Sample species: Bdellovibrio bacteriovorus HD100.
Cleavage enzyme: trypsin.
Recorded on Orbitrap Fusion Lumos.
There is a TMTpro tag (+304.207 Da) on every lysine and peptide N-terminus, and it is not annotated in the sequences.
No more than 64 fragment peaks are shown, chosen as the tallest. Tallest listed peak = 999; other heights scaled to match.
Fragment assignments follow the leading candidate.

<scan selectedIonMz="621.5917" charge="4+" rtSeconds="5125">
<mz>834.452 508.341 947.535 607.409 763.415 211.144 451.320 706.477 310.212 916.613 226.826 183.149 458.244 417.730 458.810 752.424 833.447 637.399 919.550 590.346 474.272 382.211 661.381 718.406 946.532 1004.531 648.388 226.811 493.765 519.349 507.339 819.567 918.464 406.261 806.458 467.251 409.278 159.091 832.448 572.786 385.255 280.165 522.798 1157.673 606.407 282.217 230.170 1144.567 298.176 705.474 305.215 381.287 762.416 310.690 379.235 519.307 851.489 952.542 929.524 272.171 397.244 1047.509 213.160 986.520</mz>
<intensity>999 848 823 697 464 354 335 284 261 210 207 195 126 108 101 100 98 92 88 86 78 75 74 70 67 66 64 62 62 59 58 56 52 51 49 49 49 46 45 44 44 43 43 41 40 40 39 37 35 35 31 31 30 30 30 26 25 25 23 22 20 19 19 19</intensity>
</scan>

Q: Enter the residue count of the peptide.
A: Its length is 18 residues.

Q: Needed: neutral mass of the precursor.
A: It is 2482.338 Da, since (m/z − 1.00728) × 4 gives that value.

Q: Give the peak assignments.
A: y1 451.320; y2 637.399; y3 752.424; y4 851.489; y5 952.542; b2 519.307; b3 590.346; b4 661.381; b5 718.406; b6 832.448; b8 1004.531; y2-NH3^2+ 310.690; b8-H2O 986.520; internal PLS-H2O 280.165; internal PLS 298.176; internal PLSV 397.244; W immonium 159.091; tag ion 305.215

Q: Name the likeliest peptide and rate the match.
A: VDAAGNTAPLSVMTVDWK [0.99]